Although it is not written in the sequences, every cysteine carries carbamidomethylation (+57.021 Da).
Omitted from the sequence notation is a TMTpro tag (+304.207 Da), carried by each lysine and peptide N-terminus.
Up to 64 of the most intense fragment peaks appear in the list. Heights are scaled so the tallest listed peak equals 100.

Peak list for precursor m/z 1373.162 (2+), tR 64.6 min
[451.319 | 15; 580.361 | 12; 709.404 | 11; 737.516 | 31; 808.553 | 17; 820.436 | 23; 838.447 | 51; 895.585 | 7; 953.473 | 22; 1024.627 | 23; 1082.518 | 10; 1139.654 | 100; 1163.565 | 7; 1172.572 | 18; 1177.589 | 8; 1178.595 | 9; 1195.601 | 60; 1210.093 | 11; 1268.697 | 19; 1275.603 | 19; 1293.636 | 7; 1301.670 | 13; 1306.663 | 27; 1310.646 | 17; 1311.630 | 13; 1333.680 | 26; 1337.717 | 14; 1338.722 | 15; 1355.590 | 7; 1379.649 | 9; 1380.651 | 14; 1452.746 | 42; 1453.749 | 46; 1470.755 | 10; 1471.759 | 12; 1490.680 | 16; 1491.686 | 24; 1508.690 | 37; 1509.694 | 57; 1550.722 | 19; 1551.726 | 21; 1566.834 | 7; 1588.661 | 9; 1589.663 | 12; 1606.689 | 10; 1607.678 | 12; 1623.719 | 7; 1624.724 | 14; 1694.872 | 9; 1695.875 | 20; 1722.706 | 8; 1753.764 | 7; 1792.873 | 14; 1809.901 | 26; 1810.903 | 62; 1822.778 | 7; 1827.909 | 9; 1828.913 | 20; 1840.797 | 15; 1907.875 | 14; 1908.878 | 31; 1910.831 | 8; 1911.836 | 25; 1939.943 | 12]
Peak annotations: 451.32 -> y1 +K, 580.36 -> y2 +E, 709.40 -> y3 +E, 838.45 -> y4 +E, 953.47 -> y5 +D, 1082.52 -> y6 +E, 1195.60 -> y7 +L, 737.52 -> b1 +K, 808.55 -> b2 +A, 895.59 -> b3 +S, 1024.63 -> b4 +E, 1139.65 -> b5 +D, 1268.70 -> b6 +E, 1550.72 -> b8 +S(ph)D, 1907.88 -> b11 +LED, 820.44 -> y4-18, 1177.59 -> y7-18, 1379.65 -> y9-98, 1508.69 -> y10-98, 1588.66 -> y10-18, 1623.72 -> y11-98, 1910.83 -> y14-98, 1337.72 -> b7-98, 1452.75 -> b8-98, 1694.87 -> b10-98, 1809.90 -> b11-98, 1178.60 -> y7-18+i, 1338.72 -> b7-98+i, 1380.65 -> y9-98+i, 1453.75 -> b8-98+i, 1509.69 -> y10-98+i, 1551.73 -> b8+i, 1589.66 -> y10-18+i, 1908.88 -> b11+i
Putative IDs:
#1 KASEDES(ph)DLEDEEEK, probability 99%
PTMs: phosphorylation on S7 | Chemical formula: C93[13C]21H185N20[15N]6O48P | Protein match: DNA replication licensing factor MCM3 (Mcm3, P25206) | Residues whose order the peaks leave open: S7-D8

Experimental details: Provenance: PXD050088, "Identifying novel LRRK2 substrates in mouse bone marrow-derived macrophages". The sample material stems from Mus musculus. The study asks how the Parkinson's disease-linked LRRK2 G2019S variant, and a kinase-dead D1994A mutant, change LRRK2 substrate phosphorylation in mouse bone marrow-derived macrophages after lysosomal damage. Wild-type and mutant macrophages, untreated or treated with LLOMe, were compared by TMTpro 16-plex proteomics and phosphoproteomics with four replicates per condition. Recorded for this sample: material: bone marrow-derived macrophages. Cleavage enzyme: trypsin. Mass spectrometer: Orbitrap Eclipse. Fragmentation method: CID.